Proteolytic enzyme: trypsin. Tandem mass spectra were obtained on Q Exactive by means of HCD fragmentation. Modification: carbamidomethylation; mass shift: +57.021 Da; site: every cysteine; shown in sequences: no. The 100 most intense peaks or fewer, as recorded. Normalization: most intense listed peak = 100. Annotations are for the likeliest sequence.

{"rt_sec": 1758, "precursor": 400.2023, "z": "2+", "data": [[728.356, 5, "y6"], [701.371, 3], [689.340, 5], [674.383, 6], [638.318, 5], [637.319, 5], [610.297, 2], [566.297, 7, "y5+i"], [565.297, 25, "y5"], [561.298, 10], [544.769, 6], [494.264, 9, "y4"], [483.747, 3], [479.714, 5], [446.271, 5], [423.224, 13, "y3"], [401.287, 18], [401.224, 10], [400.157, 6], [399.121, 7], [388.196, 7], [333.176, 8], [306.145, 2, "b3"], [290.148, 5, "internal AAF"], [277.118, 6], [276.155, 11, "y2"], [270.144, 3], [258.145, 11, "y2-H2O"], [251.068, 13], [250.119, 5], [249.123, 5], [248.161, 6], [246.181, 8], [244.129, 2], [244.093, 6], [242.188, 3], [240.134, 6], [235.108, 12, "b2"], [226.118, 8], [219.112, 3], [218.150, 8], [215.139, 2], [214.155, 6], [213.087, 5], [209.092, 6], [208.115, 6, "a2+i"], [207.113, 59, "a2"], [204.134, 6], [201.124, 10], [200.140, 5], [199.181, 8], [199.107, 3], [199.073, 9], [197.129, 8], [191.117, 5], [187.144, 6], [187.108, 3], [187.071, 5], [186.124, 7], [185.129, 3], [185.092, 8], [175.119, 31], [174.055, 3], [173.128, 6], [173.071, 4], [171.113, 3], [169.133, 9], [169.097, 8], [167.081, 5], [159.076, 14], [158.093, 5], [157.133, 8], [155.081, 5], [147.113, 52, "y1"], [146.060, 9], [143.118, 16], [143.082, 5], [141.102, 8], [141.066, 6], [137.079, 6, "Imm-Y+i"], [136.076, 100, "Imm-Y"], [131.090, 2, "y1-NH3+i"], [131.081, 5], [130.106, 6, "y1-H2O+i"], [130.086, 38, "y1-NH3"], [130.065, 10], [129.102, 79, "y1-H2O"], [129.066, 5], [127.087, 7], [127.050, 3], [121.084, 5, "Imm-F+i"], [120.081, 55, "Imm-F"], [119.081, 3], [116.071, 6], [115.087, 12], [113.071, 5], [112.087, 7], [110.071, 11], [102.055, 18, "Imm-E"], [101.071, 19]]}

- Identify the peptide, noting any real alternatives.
  AYAAFEK - 0.99

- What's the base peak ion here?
  The ion at m/z 136.076 is Imm-Y, corresponding to the immonium ion of tyrosine.

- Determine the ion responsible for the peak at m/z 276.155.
  The peak at m/z 276.155 belongs to y2, i.e. the last 2 residues (EK), charge 1+.